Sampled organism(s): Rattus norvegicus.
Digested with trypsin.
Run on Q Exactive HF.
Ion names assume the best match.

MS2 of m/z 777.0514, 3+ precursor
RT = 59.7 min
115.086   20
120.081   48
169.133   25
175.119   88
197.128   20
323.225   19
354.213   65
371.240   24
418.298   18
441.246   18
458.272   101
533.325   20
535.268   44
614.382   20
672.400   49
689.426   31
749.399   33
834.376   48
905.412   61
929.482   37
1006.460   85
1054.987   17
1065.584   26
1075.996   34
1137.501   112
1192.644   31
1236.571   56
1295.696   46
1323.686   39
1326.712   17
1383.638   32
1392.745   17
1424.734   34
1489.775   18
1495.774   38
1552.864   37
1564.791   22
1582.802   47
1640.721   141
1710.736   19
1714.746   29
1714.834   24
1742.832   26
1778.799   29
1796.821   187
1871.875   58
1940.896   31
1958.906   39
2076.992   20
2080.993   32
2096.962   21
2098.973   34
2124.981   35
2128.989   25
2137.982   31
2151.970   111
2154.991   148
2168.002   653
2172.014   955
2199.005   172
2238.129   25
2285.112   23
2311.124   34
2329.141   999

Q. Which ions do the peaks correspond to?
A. prec 2329.141 | y15 1796.821 | y14 1640.721 | y10 1137.501 | y4 458.272 | y1 175.119 | y9 1006.460 | y3-NH3 354.213 | y8 905.412 | b13 1871.875 | y11 1236.571 | b3-NH3 672.400 | y7 834.376 | F immonium 120.081 | b11 1582.802 | a8 1295.696 | b8 1323.686 | b14 1958.906 | b10 1495.774 | b5-NH3 929.482 | b9 1424.734 | y12 1383.638 | b3 689.426 | b14-H2O 1940.896 | b16-NH3 2137.982 | b7 1192.644 | y15-H2O 1778.799 | b12 1742.832 | y3 371.240 | a12 1714.834 | b11-H2O 1564.791 | b2 533.325 | y4-NH3 441.246 | b1 418.298

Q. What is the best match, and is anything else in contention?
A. (+304.21)-LDRPC(+57.02)FVMTASC(+57.02)ESPVR
Confidence: 0.99

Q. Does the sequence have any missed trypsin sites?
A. No site was missed.

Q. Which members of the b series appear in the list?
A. b1, b2, b3, b7, b8, b9, b10, b11, b12, b13 and b14.